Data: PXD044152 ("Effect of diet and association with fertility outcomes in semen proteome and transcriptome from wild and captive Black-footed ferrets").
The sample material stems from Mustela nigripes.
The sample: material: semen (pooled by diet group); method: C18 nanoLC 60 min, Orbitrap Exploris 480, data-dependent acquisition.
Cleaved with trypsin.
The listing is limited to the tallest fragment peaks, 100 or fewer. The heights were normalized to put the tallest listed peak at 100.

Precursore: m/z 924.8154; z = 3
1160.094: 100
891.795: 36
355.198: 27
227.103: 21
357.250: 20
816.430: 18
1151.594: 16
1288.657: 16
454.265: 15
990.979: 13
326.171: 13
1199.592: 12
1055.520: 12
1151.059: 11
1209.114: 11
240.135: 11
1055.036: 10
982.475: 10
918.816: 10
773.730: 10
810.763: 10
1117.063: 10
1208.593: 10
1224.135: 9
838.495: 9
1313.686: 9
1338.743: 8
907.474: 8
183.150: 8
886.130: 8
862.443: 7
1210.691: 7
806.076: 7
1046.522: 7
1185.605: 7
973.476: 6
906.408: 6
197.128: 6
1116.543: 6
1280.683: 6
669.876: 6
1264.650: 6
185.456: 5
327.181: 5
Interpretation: VPEKPIKEEC[+57.0215]SHQSERPVTPSPIK (fairly confident, 90%)
Modifications: carbamidomethylation on C10
Molecular formula: C120H198N34O39S
Mass error: -1.2 ppm
Bond coverage: 12 of 23
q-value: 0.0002
Measured neutral mass: 2771.424 Da
Residues whose order the peaks leave open: P5-I6, E8-H12, S14-R16, P17-T19, P20-S21, P22-I23
Ion assignments: 197.128 b2, 227.103 internal-PE, 326.171 b3, 355.198 internal-PEK, 357.250 y3, 454.265 b4, 669.876 y12^2+, 816.430 y21^3+, 838.495 y8, 891.795 y23^3+, 918.816 parent-18^3+, 982.475 y17-17^2+, 990.979 y17^2+, 1046.522 y18-17^2+, 1055.036 y18^2+, 1116.543 b19^2+, 1151.594 y20-17^2+, 1160.094 y20^2+, 1199.592 b21-18^2+, 1208.593 b21^2+, 1210.691 y11, 1224.135 y21^2+, 1288.657 y22^2+, 1313.686 b23^2+, 1338.743 y12